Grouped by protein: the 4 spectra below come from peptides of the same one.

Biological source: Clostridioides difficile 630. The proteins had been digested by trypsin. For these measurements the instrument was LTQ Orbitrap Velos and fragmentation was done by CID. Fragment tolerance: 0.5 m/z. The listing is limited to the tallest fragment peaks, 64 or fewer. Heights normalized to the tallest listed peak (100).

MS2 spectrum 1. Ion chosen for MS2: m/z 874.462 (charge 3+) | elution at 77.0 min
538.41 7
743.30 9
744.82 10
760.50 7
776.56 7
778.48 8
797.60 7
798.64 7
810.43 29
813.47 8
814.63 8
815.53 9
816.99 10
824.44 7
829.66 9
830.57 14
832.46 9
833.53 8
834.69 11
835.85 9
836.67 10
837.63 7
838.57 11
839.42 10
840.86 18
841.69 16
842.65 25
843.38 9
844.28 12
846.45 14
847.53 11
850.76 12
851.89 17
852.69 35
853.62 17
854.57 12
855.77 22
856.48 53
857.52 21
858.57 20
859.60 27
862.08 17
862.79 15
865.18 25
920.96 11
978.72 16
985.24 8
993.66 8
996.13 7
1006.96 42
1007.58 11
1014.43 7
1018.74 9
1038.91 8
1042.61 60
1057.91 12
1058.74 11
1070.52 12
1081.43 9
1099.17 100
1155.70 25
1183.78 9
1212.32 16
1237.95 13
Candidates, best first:
1. TPLIIAGDGDEDLKLYELANSFVK (confidence 0.99)
Annotation:
538.41 → b5
760.50 → y7-H2O
776.56 → b15++
778.48 → y7
838.57 → b9
920.96 → y16++
978.72 → y17++
1006.96 → y18++
1014.43 → b19++
1042.61 → y19++
1070.52 → y9
1099.17 → y20++
1155.70 → y21++
1183.78 → y10
1212.32 → y22++

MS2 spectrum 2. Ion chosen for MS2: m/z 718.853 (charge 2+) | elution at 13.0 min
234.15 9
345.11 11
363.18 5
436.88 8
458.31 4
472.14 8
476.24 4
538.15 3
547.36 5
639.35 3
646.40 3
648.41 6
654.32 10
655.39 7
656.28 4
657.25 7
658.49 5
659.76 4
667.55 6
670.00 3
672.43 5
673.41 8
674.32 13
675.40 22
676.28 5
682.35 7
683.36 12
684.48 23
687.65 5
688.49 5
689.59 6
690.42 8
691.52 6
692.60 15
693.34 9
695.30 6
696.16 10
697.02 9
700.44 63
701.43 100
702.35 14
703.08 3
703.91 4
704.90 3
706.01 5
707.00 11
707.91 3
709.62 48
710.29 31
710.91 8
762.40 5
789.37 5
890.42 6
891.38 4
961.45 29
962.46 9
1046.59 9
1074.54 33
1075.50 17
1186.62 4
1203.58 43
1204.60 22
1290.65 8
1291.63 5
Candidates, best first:
1. RTSSNENTAIESK (confidence 0.99)
Annotation:
234.15 → y2
345.11 → b3
363.18 → y3
458.31 → y4-H2O
476.24 → y4
547.36 → y5
648.41 → y6
657.25 → b6-H2O
675.40 → b6
676.28 → b6 13C
709.62 → p-H2O++
762.40 → y7
789.37 → b7
890.42 → b8
961.45 → b9
962.46 → b9 13C
1046.59 → a10
1074.54 → b10
1186.62 → b11-NH3
1203.58 → b11
1204.60 → b11 13C
1290.65 → b12
1291.63 → b12 13C

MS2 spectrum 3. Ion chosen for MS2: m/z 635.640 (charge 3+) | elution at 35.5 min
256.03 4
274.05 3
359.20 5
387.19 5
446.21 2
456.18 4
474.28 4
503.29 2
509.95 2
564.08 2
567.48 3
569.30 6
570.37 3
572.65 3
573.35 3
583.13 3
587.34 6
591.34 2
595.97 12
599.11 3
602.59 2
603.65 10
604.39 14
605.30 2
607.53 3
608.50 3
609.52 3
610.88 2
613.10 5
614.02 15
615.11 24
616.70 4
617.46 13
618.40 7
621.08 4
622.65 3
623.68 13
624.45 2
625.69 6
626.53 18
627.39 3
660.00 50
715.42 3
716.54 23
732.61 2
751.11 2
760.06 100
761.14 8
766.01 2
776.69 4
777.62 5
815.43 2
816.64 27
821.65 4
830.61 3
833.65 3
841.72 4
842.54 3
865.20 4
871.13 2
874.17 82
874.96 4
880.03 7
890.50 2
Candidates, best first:
1. GTDISLGAGDKEEEQEVK (confidence 0.99)
Annotation:
274.05 → b3
387.19 → b4
474.28 → b5
503.29 → y4
567.48 → y9++
587.34 → b6
595.97 → y10++
660.00 → y12++
715.42 → b8
716.54 → y13++
760.06 → y14++
816.64 → y15++
874.17 → y16++
890.50 → y7

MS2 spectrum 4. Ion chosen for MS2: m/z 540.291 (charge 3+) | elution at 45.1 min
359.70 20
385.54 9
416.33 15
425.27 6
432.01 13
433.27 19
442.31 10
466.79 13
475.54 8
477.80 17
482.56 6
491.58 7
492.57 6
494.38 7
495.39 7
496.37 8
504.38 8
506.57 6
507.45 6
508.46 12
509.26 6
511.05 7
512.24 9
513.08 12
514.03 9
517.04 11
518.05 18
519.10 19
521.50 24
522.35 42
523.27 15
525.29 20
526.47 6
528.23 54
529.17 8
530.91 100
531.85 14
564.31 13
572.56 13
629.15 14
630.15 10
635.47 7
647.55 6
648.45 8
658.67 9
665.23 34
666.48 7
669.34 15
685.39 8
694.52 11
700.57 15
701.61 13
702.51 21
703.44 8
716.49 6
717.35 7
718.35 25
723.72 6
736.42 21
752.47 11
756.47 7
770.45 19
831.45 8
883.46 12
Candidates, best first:
1. AGKLDAITIATNM[Oxidation]AGR (confidence 0.99)
Annotation:
425.27 → y8++
433.27 → y4-NH3 or b9-H2O++
442.31 → b9++
477.80 → b10++
528.23 → b11++
564.31 → y5
665.23 → y6
669.34 → b7
694.52 → b14++
718.35 → y7-H2O
736.42 → y7
770.45 → b8
883.46 → b9

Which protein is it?
Protein translocase subunit SecA 2 (secA2, Q183M9).

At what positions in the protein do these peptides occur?
TPLIIAGDGDEDLKLYELANSFVK (219-242), AGKLDAITIATNMAGR (473-488), GTDISLGAGDKEEEQEVK (489-506), RTSSNENTAIESK (566-578).

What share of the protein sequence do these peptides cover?
The sequence coverage is 71 of 781 residues, equal to 9%.